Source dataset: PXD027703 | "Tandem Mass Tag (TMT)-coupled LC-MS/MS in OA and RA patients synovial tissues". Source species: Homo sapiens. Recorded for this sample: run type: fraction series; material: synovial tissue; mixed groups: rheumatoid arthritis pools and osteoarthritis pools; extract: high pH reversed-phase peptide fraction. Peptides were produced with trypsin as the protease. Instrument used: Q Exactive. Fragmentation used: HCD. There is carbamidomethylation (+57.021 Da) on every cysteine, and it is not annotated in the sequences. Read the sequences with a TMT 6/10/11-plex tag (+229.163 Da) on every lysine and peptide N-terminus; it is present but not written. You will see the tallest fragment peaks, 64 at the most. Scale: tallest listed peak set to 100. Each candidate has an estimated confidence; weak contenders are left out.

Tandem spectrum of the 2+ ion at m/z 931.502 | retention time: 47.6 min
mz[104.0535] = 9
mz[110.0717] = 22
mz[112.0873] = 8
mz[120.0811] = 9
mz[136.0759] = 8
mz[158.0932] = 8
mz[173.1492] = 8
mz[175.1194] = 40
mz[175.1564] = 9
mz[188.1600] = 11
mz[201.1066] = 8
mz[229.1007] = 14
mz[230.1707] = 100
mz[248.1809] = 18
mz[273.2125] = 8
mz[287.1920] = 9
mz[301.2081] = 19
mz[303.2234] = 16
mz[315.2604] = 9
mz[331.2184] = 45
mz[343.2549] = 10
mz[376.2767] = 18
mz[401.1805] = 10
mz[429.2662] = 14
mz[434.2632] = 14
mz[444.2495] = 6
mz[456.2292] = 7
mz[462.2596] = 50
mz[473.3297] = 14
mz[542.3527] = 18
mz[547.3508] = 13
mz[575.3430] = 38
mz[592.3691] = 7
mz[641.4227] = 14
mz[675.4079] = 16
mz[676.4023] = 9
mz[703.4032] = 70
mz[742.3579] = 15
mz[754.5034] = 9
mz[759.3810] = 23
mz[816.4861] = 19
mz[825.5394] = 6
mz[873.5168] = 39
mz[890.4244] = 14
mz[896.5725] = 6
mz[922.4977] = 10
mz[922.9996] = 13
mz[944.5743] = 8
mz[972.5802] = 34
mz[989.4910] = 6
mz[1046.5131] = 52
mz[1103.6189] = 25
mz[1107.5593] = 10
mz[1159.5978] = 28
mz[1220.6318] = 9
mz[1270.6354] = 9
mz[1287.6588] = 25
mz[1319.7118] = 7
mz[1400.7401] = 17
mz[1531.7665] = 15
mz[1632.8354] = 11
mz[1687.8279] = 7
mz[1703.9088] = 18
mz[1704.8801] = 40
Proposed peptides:
- TMLQIGVMPMLNER: near certain, 99%
Elemental formula: C77[13C]4H141N20[15N]O22S3
Theoretical neutral mass: 1860.9827 Da
Backbone bonds with an ion: 9 of 13
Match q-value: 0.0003
Source protein: Phospholipid transfer protein (PLTP, P55058)
Protein positions: 416-429
Taxon: Homo sapiens
Residues the ladder does not order: P9-E13
Interpreted peaks: 175.1194 [y1], 759.3810 [y6], 890.4244 [y7], 989.4910 [y8], 1046.5131 [y9], 1159.5978 [y10], 1287.6588 [y11], 1400.7401 [y12], 331.2184 [b1], 462.2596 [b2], 575.3430 [b3], 703.4032 [b4], 816.4861 [b5], 972.5802 [b7], 1103.6189 [b8], 158.0932 [y1-17], 401.1805 [y3-17], 742.3579 [y6-17], 1270.6354 [y11-17], 444.2495 [b2-18], 303.2234 [a1], 434.2632 [a2], 547.3508 [a3], 675.4079 [a4], 922.4977 [p-18(2+)], 201.1066 [int. MP-28], 229.1007 [int. MP], 456.2292 [int. PMLN], 104.0535 [M immonium], 112.0873 [R-17 immonium], 230.1707 [whole tag], 922.9996 [p-18(2+)+i]